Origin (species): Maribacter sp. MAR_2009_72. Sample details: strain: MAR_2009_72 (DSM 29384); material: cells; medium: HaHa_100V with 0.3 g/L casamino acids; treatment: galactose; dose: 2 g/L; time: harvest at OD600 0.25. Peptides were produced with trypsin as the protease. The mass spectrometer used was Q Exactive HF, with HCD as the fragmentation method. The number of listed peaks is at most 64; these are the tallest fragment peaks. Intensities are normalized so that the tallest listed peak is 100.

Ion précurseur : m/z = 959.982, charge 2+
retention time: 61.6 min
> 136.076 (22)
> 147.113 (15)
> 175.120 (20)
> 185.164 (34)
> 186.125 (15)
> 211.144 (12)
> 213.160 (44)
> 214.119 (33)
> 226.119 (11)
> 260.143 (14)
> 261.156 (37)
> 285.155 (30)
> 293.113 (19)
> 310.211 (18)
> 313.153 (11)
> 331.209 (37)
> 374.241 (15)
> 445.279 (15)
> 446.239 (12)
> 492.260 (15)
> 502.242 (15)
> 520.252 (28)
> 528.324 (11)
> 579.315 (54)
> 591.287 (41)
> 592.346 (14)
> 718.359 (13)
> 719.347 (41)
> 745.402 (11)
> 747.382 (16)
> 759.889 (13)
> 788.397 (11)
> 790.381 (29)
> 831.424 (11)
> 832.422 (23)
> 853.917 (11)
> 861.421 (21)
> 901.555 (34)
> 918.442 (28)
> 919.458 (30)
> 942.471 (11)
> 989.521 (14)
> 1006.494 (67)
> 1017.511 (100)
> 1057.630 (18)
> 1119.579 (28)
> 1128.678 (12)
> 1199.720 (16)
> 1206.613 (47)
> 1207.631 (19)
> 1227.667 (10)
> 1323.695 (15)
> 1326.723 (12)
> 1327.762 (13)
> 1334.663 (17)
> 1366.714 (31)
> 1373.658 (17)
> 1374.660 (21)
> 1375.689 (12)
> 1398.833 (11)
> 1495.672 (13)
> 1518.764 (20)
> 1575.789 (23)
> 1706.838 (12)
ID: VIMGPSQSISSSWIN(deam)GVR
Conf.: 95%
Modified residues: deamidation on N15
Elemental formula: C83H135N23O27S
Calculated monoisotopic mass: 1917.9618 Da
Intensity explained: 33%
Bonds covered: 13 of 17
Measured neutral mass: 1917.949 Da
Order taken from the database: V1-I2, P5-S6, W13-I14, G16-V17
Ions assigned:
> 136.076 (22) (?)
> 147.113 (15) (?)
> 175.120 (20) (y1)
> 185.164 (34) (a2)
> 186.125 (15) (?)
> 211.144 (12) (?)
> 213.160 (44) (b2)
> 214.119 (33) (?)
> 226.119 (11) (?)
> 260.143 (14) (?)
> 261.156 (37) (?)
> 285.155 (30) (?)
> 293.113 (19) (?)
> 310.211 (18) (?)
> 313.153 (11) (int PSQ)
> 331.209 (37) (y3)
> 374.241 (15) (?)
> 445.279 (15) (?)
> 446.239 (12) (y4)
> 492.260 (15) (?)
> 502.242 (15) (?)
> 520.252 (28) (?)
> 528.324 (11) (?)
> 579.315 (54) (?)
> 591.287 (41) (?)
> 592.346 (14) (?)
> 718.359 (13) (?)
> 719.347 (41) (?)
> 745.402 (11) (y6)
> 747.382 (16) (?)
> 759.889 (13) (y14++)
> 788.397 (11) (y15++)
> 790.381 (29) (?)
> 831.424 (11) (?)
> 832.422 (23) (y7)
> 853.917 (11) (y16++)
> 861.421 (21) (?)
> 901.555 (34) (?)
> 918.442 (28) (?)
> 919.458 (30) (y8)
> 942.471 (11) (?)
> 989.521 (14) (?)
> 1006.494 (67) (y9)
> 1017.511 (100) (?)
> 1057.630 (18) (?)
> 1119.579 (28) (y10)
> 1128.678 (12) (?)
> 1199.720 (16) (?)
> 1206.613 (47) (y11)
> 1207.631 (19) (?)
> 1227.667 (10) (?)
> 1323.695 (15) (?)
> 1326.723 (12) (?)
> 1327.762 (13) (?)
> 1334.663 (17) (y12)
> 1366.714 (31) (?)
> 1373.658 (17) (?)
> 1374.660 (21) (?)
> 1375.689 (12) (?)
> 1398.833 (11) (?)
> 1495.672 (13) (?)
> 1518.764 (20) (y14)
> 1575.789 (23) (y15)
> 1706.838 (12) (y16)